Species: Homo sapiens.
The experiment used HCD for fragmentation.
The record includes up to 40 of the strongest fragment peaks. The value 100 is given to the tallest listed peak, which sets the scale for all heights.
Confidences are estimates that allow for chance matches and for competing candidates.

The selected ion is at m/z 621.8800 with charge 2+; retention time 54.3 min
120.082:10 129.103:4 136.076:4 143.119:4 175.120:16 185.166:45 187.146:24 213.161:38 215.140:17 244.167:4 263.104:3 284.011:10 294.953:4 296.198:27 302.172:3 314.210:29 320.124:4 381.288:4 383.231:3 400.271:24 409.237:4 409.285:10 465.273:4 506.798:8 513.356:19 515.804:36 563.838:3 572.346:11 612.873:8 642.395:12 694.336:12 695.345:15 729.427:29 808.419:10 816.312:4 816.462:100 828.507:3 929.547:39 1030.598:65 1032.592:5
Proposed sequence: VLTISSEIPKR (very high, 99%)
Mods: none
Chemical formula: C55H99N15O17
Calculated mass: 1241.7343 Da
Bonds covered: 9 of 10
Protein: RAD50-interacting protein 1 (RINT1, Q6NUQ1)
Neutral mass: 1241.745 Da
Residues whose order the peaks leave open: P9-K10
Fragment assignments:
175.120 y1
400.271 y3
513.356 y4
642.395 y5
729.427 y6
816.462 y7
929.547 y8
465.273 y8^2
1030.598 y9
515.804 y9^2
572.346 y10^2
213.161 b2
314.210 b3
506.798 y9-18^2
563.838 y10-17^2
296.198 b3-18
409.285 b4-18
185.166 a2
612.873 parent-18^2
187.146 internal-LT-28
215.140 internal-LT
302.172 internal-TIS